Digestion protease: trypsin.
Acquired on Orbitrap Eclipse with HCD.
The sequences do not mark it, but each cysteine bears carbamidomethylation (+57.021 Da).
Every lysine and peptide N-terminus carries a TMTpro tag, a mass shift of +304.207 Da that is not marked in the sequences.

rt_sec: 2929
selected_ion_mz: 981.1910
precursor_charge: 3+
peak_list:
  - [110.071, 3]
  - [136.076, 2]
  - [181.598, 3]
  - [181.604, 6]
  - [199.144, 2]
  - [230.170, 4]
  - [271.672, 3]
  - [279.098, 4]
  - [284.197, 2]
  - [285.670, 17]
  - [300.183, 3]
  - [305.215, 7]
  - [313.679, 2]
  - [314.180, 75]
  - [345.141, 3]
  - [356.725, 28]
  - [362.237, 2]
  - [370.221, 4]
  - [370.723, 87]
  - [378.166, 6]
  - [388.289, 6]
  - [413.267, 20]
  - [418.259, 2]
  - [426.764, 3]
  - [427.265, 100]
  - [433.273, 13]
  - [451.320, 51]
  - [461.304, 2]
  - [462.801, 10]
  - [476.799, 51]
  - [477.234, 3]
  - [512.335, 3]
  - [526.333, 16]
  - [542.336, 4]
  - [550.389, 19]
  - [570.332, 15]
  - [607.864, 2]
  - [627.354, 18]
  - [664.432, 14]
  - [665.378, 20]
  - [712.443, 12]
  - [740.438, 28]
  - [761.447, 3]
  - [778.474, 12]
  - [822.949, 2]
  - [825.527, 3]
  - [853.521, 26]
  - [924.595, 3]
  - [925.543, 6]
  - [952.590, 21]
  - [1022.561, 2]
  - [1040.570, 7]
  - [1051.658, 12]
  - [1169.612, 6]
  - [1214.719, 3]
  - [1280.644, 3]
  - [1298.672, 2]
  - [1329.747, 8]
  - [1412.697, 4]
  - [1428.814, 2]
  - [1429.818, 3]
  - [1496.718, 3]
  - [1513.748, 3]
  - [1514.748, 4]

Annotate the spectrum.
451.32 y(1) | 550.39 y(2) | 664.43 y(3) | 778.47 y(4) | 925.54 y(5) | 1040.57 y(6) | 1169.61 y(7) | 1412.70 y(9) | 1513.75 y(10) | 362.24 b(1) | 433.27 b(2) | 570.33 b(3) | 285.67 b(3) 2+ | 627.35 b(4) | 314.18 b(4) 2+ | 740.44 b(5) | 370.72 b(5) 2+ | 853.52 b(6) | 427.27 b(6) 2+ | 952.59 b(7) | 476.80 b(7) 2+ | 1051.66 b(8) | 526.33 b(8) 2+ | 1214.72 b(9) | 607.86 b(9) 2+ | 1329.75 b(10) | 665.38 b(10) 2+ | 1428.81 b(11) | 822.95 b(13) 2+ | 761.45 y(4)-NH3 | 1022.56 y(6)-H2O | 1280.64 y(8)-NH3 | 1496.72 y(10)-NH3 | 418.26 b(6)-H2O 2+ | 542.34 a(3) | 712.44 a(5) | 825.53 a(6) | 924.60 a(7) | 199.14 internal VV | 279.10 internal YD | 284.20 internal GII | 345.14 internal TDQ | 378.17 internal VYD | 477.23 internal VVYD | 110.07 imm(H) | 136.08 imm(Y) | 305.22 tag ion | 1429.82 b(11) isotope | 1514.75 y(10) isotope

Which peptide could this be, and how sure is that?
  GAHGIIVVYDVTDQES[+27.9949]FNNVK (confidence 0.90)